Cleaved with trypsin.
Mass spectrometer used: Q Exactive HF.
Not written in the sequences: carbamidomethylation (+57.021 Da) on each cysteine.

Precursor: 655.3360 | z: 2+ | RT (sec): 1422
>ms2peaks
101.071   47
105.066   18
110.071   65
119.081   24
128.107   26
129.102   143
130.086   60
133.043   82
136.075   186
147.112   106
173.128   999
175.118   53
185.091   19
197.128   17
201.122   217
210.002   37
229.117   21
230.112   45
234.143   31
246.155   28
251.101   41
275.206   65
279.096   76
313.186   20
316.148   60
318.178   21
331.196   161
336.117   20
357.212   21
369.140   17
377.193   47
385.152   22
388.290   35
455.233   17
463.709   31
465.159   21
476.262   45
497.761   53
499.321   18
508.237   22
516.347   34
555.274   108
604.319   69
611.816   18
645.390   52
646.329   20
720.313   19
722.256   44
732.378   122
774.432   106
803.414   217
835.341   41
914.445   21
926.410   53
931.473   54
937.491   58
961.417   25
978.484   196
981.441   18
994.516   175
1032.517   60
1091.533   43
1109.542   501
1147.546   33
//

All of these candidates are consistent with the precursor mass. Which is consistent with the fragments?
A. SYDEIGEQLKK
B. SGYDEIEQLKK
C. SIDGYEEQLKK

SIDGYEEQLKK (C). For the b and y ions, the match counts are 7 for A, 6 for B and 14 for C.

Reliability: secure
Interpreted peaks: 101.071 (Imm-Q) | 129.102 (y1-H2O) | 130.086 (y1-NH3) | 136.075 (Imm-Y) | 147.112 (y1) | 173.128 (a2) | 201.122 (b2) | 229.117 (internal ID) | 275.206 (y2) | 316.148 (b3) | 336.117 (internal DGY) | 388.290 (y3) | 465.159 (internal DGYE) | 497.761 (y8(2+)) | 499.321 (y4-NH3) | 516.347 (y4) | 555.274 (y9(2+)) | 611.816 (y10(2+)) | 645.390 (y5) | 646.329 (precursor-H2O(2+)) | 774.432 (y6) | 937.491 (y7) | 994.516 (y8) | 1091.533 (y9-H2O) | 1109.542 (y9)